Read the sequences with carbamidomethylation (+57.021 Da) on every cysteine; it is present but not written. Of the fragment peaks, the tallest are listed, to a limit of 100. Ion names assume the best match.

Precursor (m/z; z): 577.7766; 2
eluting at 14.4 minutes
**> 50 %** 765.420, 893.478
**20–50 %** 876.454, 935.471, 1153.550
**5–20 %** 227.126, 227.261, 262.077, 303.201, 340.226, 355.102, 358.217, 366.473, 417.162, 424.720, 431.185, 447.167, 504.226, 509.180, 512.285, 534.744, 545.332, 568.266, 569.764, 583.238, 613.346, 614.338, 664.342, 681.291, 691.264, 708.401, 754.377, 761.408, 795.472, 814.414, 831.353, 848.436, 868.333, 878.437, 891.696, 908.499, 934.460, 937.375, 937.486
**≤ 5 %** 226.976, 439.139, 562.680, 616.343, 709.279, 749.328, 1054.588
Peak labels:
447.167 → b4
509.180 → internal CQGY
545.332 → y5
708.401 → y6
765.420 → y7
876.454 → y8-NH3
893.478 → y8
Sequences that fit:
  TCQGYVASIR	0.90
Mass error: -14.1 ppm
Share of listed intensity explained: 38%
Bond coverage: 4 of 9
Protein match: Alpha-galactosidase (PDIGIT_LOCUS9330, A0A9W4UJM9)
Residues: 126-135
Species: Periconia digitata
Precursor neutral mass: 1153.539 Da
Residues whose order the peaks leave open: T1-C2, V6-R10

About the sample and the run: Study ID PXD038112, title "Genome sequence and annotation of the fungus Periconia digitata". Source organism: Periconia digitata. Recorded for this sample: strain: Y3 (CNCM I-4278); material: mycelium. The proteins had been digested by trypsin. Source instrument: timsTOF Pro.